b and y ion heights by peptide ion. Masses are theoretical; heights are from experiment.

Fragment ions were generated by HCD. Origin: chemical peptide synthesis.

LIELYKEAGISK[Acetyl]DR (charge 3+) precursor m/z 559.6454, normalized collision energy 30
* (175.119 40) [y1+]
* (227.175 190) [b2+]
* (274.145 30) [y4++]
* (290.146 30) [y2+]
* (330.687 10) [y5++]
* (356.218 80) [b3+]
* (460.251 50) [y3+]
* (469.302 20) [b4+]
* (523.285 150) [y9++]
* (547.283 300) [y4+]
* (604.817 220) [y10++]
* (632.365 10) [b5+]
* (660.367 40) [y5+]
* (661.359 180) [y11++]
* (717.389 270) [y6+]
* (725.880 1000) [y12++]
* (782.422 180) [y13++]
* (788.426 190) [y7+]
* (889.503 20) [b7+]
* (917.469 230) [y8+]
* (1017.562 40) [b9+]
* (1045.564 60) [y9+]
* (1208.627 30) [y10+]

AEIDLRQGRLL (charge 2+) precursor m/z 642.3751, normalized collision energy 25
* (132.102 20) [y1+]
* (201.087 40) [b2+]
* (245.186 20) [y2+]
* (314.171 10) [b3+]
* (371.738 10) [y6++]
* (428.280 1000) [y7++]
* (429.198 20) [b4+]
* (458.309 20) [y4+]
* (485.793 30) [y8++]
* (520.286 100) [b9++]
* (542.335 360) [y9++]
* (576.828 60) [b10++]
* (698.383 20) [b6+]

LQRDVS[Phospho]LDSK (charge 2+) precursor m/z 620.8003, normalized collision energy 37
* (147.113 380) [y1+]
* (234.145 1000) [y2+]
* (242.150 60) [b2+]
* (349.172 110) [y3+]
* (398.251 70) [b3+]
* (462.256 30) [y4+]
* (513.278 200) [b4+]
* (612.346 70) [b5+]

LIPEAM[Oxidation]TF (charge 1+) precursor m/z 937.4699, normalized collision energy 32
* (227.175 40) [b2+]
* (267.134 70) [y2+]
* (414.169 90) [y3+]
* (485.206 80) [y4+]
* (671.343 20) [b6+]
* (711.302 1000) [y6+]

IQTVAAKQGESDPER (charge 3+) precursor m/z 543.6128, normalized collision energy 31
* (175.119 100) [y1+]
* (201.111 60) [y3++]
* (242.150 20) [b2+]
* (258.624 10) [y4++]
* (304.162 20) [y2+]
* (343.198 20) [b3+]
* (356.721 110) [b7++]
* (401.214 990) [y3+]
* (420.751 20) [b8++]
* (449.261 90) [b9++]
* (459.202 30) [y8++]
* (516.241 160) [y4+]
* (603.273 620) [y5+]
* (712.435 340) [b7+]
* (732.316 220) [y6+]
* (789.337 1000) [y7+]
* (840.494 90) [b8+]
* (897.515 80) [b9+]
* (917.396 70) [y8+]

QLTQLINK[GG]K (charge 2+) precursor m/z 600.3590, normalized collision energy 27
* (147.113 260) [y1+]
* (242.150 240) [b2+]
* (343.198 170) [b3+]
* (389.251 150) [y2+]
* (479.788 130) [y7++]
* (503.294 550) [y3+]
* (616.378 1000) [y4+]
* (729.462 800) [y5+]
* (857.520 240) [y6+]
* (958.568 780) [y7+]